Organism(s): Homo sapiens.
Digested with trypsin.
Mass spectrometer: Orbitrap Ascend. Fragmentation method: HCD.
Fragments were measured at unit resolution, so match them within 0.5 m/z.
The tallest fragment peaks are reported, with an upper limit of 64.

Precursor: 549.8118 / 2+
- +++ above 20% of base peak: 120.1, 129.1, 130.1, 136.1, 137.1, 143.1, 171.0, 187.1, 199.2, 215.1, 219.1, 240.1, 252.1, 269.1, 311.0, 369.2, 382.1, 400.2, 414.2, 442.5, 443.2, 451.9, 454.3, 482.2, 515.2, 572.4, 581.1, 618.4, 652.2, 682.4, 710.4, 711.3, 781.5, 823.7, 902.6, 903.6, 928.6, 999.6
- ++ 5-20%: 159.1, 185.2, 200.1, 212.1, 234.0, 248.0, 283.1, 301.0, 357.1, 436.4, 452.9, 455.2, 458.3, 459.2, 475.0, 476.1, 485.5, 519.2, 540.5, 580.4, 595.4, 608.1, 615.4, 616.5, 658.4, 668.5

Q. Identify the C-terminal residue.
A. K (lysine).

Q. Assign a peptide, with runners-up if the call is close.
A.
* VAFVNWINK[Label:13C(6)15N(2)] | confident

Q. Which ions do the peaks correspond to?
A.
immonium F 120.1
a2 143.1
immonium W 159.1
b2 171.0
y2 269.1
y3 382.1
y5 682.4
y6 781.5
y7 928.6
y8 999.6

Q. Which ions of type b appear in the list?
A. b2.

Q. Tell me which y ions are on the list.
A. y2, y3, y5, y6, y7 and y8.